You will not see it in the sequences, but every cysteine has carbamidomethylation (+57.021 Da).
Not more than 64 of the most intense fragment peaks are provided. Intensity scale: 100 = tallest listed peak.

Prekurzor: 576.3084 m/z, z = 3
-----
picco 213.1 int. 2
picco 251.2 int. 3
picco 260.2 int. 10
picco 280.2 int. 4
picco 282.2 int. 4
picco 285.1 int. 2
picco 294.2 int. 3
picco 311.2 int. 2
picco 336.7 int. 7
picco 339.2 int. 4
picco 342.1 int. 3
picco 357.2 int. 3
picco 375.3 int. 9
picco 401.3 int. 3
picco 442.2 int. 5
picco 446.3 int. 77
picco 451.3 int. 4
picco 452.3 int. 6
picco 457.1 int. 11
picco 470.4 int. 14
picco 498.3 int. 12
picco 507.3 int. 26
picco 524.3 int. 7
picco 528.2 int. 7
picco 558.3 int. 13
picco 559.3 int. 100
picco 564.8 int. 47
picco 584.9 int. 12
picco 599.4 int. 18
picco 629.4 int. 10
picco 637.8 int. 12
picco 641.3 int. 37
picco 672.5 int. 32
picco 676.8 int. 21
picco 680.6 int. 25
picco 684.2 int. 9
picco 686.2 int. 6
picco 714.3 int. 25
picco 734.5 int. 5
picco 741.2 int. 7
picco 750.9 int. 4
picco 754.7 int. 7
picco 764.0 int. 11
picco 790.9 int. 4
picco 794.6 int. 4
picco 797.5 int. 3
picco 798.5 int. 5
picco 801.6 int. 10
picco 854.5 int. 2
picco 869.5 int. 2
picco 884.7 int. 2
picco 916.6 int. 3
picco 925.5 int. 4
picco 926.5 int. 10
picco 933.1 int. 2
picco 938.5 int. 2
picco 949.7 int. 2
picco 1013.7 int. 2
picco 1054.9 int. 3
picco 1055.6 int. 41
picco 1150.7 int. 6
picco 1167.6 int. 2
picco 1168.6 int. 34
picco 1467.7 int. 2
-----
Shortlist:
1. LSVGLEDPDELIADIK	confident
PTMs: none | Chemical formula: C76H127N17O28 | Error: -0.2 ppm | Cleavages seen: 13 of 15 | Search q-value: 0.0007 | Protein match: cysteine-S-conjugate beta-lyase (NWMN_0350, A0A0H3K6W7) | Protein positions: 354-369 | Species: Staphylococcus aureus | Observed mass: 1725.903 Da
Identified fragments: 260.2 [y2], 280.2 [y5 2+], 282.2 [b3-H2O], 336.7 [y6 2+], 339.2 [b4-H2O], 375.3 [y3], 401.3 [y7 2+], 446.3 [y4], 452.3 [b5-H2O], 470.4 [b5], 498.3 [y9-H2O 2+], 507.3 [y9 2+], 559.3 [y5], 564.8 [y10 2+], 584.9 [b11 2+], 599.4 [b6], 629.4 [y11 2+], 641.3 [b12 2+], 672.5 [y6], 676.8 [b13 2+ or y12-H2O 2+], 686.2 [y12 2+], 714.3 [y13 2+ or b7], 734.5 [b14 2+], 764.0 [y14 2+], 790.9 [b15 2+], 798.5 [y15-H2O 2+], 801.6 [y7], 916.6 [y8], 926.5 [b9], 1013.7 [y9], 1055.6 [b10], 1168.6 [b11], 1467.7 [b14]

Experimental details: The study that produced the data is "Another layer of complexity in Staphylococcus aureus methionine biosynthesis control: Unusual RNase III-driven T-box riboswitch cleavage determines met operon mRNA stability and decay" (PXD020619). Material from Staphylococcus aureus subsp. aureus str. Newman was analysed. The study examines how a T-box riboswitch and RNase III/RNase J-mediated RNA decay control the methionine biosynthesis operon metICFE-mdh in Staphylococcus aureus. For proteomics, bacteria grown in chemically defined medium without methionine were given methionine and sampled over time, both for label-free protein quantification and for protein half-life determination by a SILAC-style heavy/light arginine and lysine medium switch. Digestion was done with trypsin. MS2 resolution: low (0.5 m/z tolerance).